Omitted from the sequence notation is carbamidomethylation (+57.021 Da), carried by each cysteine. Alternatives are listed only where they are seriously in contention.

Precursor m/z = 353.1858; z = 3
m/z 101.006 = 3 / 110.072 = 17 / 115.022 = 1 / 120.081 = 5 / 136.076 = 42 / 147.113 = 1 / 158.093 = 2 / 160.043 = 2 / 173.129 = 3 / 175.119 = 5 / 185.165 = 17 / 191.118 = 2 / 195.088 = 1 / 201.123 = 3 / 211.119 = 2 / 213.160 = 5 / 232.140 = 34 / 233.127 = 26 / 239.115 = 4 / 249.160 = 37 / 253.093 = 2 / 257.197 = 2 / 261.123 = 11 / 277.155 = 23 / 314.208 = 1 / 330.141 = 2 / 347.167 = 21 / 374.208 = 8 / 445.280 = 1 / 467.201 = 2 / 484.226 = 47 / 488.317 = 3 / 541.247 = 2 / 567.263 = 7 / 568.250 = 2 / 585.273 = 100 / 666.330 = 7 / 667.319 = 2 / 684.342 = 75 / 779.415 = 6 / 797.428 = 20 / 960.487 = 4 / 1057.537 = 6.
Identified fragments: 110.07 -> imm H, 136.08 -> imm Y, 158.09 -> y1-NH3, 173.13 -> int(VT-CO), 175.12 -> y1, 185.17 -> int(LV-CO), 201.12 -> int(VT), 211.12 -> int(TH-CO), 213.16 -> int(LV), 232.14 -> y2, 233.13 -> a2, 239.12 -> int(TH), 249.16 -> int(YL-CO), 253.09 -> int(HD), 261.12 -> b2, 277.16 -> int(YL), 314.21 -> int(LVT), 330.14 -> y3-NH3, 347.17 -> y3, 374.21 -> b3, 467.20 -> y4-NH3, 484.23 -> y4, 567.26 -> y5-H2O, 568.25 -> y5-NH3, 585.27 -> y5, 666.33 -> y6-H2O, 667.32 -> y6-NH3, 684.34 -> y6, 779.42 -> y7-H2O, 797.43 -> y7, 960.49 -> y8, 1057.54 -> precursor
Top hit: PYLVTHDGR
Probability: 0.99
Chemical formula: C47H72N14O14
Monoisotopic mass: 1056.5352 Da
Intensity explained: 96%
Source protein: 40S ribosomal protein S4 (ACA1_097000, L8GJ32)
Species: Acanthamoeba castellanii
Precursor neutral mass: 1056.536 Da
Specificity: one end was not made by the enzyme

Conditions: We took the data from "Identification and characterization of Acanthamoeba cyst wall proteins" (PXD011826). The biological source of the sample is Acanthamoeba castellanii str. Neff. Proteomic identification of cyst wall proteins of Acanthamoeba castellanii from purified mature cyst walls. Biological replicates were digested in solution or in gel with trypsin or chymotrypsin and analysed by LC-MS/MS to identify lectin families. Conditions of this sample: strain: Neff; material: purified mature cyst walls. The proteins were cleaved with trypsin.